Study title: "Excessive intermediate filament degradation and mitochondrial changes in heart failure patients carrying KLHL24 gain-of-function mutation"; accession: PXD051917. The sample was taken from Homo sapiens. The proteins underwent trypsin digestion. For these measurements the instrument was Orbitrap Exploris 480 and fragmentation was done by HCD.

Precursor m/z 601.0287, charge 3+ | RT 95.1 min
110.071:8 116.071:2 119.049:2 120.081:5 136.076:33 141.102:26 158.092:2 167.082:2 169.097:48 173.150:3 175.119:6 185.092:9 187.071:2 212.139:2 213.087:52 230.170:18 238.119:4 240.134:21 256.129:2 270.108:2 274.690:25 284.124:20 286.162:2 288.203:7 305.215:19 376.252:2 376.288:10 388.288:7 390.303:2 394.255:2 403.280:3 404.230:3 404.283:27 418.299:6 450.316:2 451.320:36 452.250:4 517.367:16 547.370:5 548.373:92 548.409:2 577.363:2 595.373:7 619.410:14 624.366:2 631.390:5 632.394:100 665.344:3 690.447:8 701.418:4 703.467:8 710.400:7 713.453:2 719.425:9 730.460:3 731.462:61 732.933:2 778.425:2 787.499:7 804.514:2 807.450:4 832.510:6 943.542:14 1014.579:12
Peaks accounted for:
  451.320 y1+ +K[TMTpro]
  548.373 y2+ +P
  274.690 y2++
  619.410 y3+ +A
  690.447 y4+ +A
  787.499 y5+ +P
  394.255 y5++
  404.283 b1+ +[TMTpro]-V
  517.367 b2+ +I
  632.394 b3+ +D
  731.462 b4+ +V
  943.542 b6+ +PD
  1014.579 b7+ +A
  713.453 b4-H2O+
  376.288 a1+
  703.467 a4+
  141.102 internal AP-CO
  169.097 internal AP
  185.092 internal PD-CO
  187.071 internal DA
  213.087 internal PD
  240.134 internal APA
  284.124 internal PDA
  305.215 tag ion
Best match: [TMTpro]-VIDVPDAPAAPK[TMTpro]
Estimated confidence: 99%
Theoretical neutral mass: 1800.0642 Da | Matched intensity: 76% | Bonds covered: 10 of 11 | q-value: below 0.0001 | Source protein: Myosin-binding protein C, cardiac-type (MYBPC3, Q14896) | Position in protein: 768-779 | Organism: Homo sapiens | Precursor neutral mass: 1800.064 Da | Order not shown by the fragments: P5-D6